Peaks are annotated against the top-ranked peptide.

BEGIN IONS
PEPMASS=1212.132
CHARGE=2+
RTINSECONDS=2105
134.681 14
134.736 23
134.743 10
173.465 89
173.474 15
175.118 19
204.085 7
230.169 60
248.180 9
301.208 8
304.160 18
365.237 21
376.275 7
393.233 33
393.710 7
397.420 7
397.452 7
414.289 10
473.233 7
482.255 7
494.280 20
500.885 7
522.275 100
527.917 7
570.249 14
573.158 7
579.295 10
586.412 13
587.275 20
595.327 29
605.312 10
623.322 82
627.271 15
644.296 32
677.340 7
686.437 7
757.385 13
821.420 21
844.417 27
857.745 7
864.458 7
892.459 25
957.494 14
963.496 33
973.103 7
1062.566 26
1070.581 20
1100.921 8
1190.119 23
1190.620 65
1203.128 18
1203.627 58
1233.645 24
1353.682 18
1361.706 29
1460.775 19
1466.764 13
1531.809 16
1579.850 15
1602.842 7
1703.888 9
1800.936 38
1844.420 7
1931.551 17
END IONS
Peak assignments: 175.118 = y1 | 230.169 = intact tag | 304.160 = y2 | 365.237 = a1 | 393.233 = b1 | 494.280 = a2 | 522.275 = b2 | 570.249 = y5-NH3 | 587.275 = y5 | 595.327 = a3 | 605.312 = b3-H2O | 623.322 = b3 | 627.271 = y6-NH3 | 644.296 = y6 | 757.385 = y7 | 821.420 = b5 | 844.417 = y8 | 864.458 = a6 | 892.459 = b6 | 957.494 = y9 | 963.496 = b7 | 1062.566 = b8 | 1070.581 = y10 | 1190.620 = b9 | 1203.128 = precursor-H2O 2+ | 1203.627 = precursor-NH3 2+ | 1233.645 = y11 | 1353.682 = b10 | 1361.706 = y12 | 1460.775 = y13 | 1466.764 = b11 | 1531.809 = y14 | 1579.850 = b12 | 1602.842 = y15 | 1703.888 = y16 | 1800.936 = y17
Call: [TMT6plex]-YETPTAAVQYLLSLGPGEER, 0.99
Molecular formula: C106[13C]4H172N25[15N]O35; Calculated monoisotopic mass: 2422.2583 Da; Cleavages seen: 17 of 19; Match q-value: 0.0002; Species: Chaetomium thermophilum; Observed mass: 2422.249 Da; Stretches of unproven order: P16-E18

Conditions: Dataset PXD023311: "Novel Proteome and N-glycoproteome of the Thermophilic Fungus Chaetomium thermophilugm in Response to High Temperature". The sample was obtained from Thermochaetoides thermophila. Peptides were generated by digestion with trypsin. Instrument used: Q Exactive Plus. Fragmentation used: HCD.